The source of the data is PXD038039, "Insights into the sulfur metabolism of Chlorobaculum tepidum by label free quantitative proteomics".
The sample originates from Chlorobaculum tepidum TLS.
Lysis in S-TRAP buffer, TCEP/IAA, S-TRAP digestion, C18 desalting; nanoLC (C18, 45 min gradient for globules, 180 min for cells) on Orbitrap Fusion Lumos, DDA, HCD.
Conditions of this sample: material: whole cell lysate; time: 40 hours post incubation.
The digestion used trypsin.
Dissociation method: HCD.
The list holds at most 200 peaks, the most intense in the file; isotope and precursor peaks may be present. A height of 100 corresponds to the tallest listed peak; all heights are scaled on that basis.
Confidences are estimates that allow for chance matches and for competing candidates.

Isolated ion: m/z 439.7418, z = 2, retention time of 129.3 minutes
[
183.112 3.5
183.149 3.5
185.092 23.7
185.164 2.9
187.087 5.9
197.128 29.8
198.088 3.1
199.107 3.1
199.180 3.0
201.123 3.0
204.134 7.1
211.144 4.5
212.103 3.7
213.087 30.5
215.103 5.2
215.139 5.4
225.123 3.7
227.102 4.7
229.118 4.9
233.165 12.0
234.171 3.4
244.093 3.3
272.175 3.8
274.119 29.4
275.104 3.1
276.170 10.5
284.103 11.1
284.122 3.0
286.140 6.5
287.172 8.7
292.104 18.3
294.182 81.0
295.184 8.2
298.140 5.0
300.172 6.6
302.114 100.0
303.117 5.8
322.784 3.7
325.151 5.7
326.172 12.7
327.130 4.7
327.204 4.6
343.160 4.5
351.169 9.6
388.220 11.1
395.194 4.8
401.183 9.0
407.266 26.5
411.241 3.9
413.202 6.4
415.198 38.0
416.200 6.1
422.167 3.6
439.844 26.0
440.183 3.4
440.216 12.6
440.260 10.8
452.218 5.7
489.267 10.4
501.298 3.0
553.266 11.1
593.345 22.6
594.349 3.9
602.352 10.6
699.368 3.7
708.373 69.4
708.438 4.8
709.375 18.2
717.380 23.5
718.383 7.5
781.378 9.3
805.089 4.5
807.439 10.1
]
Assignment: AVDWLFK
Certainty: confident, 99%
Mods: none; Calculated mass: 877.4698 Da; Precursor error: -0.8 ppm; Backbone bonds with an ion: 5 of 6; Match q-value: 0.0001; Precursor neutral mass: 877.469 Da; Residues the ladder does not order: F6-K7
Peak labels:
* 276.17 = y2-18
* 286.14 = b3
* 294.18 = y2
* 295.18 = y2+i
* 401.18 = internal VDW
* 407.27 = y3
* 415.20 = internal DWL
* 416.20 = internal DWL+i
* 593.35 = y4
* 594.35 = y4+i
* 708.37 = y5
* 709.38 = y5+i
* 807.44 = y6